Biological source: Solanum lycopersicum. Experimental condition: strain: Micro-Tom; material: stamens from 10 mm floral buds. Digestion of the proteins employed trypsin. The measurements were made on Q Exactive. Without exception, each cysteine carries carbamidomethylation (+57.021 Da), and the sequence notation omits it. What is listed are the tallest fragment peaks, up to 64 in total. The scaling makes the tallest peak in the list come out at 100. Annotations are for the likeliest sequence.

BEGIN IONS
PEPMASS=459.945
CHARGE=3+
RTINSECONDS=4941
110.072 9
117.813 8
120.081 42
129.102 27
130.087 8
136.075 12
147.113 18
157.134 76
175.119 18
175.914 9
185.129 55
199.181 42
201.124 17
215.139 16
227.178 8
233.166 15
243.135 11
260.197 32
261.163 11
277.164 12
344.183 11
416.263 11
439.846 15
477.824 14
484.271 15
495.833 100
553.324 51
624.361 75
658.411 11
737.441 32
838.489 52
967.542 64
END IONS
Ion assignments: 175.119 y1 +R | 416.263 y3 +QI | 553.324 y4 +H | 277.164 y4²⁺ | 624.361 y5 +A | 737.441 y6 +L | 838.489 y7 +T | 967.542 y8 +E | 484.271 y8²⁺ | 185.129 b2 +LA | 157.134 a2 | 199.181 internal LI-CO | 215.139 internal TL | 227.178 internal LI | 243.135 internal IE | 344.183 internal IET | 110.072 Imm-H
Leading candidate: LALIETLAHQIR (prob. 0.99)
Modifications: none
Monoisotopic mass: 1376.8140 Da
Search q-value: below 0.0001
Precursor neutral mass: 1376.813 Da
Order not shown by the fragments: L1-A2, Q10-I11